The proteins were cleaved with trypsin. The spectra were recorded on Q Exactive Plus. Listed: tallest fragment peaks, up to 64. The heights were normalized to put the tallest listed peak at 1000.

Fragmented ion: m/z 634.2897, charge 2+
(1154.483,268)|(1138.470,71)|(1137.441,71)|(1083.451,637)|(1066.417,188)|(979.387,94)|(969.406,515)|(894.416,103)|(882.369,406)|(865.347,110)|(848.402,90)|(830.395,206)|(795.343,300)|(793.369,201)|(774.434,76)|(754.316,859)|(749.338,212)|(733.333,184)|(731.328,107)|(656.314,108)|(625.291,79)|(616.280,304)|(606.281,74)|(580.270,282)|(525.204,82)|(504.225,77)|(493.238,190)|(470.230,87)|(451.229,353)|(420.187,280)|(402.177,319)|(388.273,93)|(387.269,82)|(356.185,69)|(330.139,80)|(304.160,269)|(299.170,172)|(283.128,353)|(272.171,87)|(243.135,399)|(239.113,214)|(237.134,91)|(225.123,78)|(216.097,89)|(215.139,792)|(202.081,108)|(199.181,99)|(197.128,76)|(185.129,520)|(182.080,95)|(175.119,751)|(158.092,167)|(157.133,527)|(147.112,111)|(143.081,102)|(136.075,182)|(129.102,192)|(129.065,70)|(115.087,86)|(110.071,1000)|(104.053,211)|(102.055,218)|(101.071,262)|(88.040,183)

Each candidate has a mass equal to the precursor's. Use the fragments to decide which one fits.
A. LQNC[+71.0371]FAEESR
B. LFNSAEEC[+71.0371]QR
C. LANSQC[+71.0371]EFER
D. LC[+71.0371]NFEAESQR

Option: C; peptide: LANSQC[+71.0371]EFER. Ion matches (b and y): 2 for A, 2 for B, 11 for C and 4 for D.

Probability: 90%
Matched peaks: {"754.316": "y5", "175.119": "y1", "1083.451": "y8", "157.133": "a2", "185.129": "b2", "969.406": "y7", "882.369": "y6", "451.229": "y3", "580.270": "y4", "304.160": "y2", "1154.483": "y9", "101.071": "Imm-Q", "102.055": "Imm-E", "1066.417": "y8-NH3", "299.170": "b3", "158.092": "y1-NH3", "865.347": "y6-NH3", "202.081": "int. NS", "216.097": "int. SQ", "330.139": "int. NSQ", "625.291": "parent-H2O++"}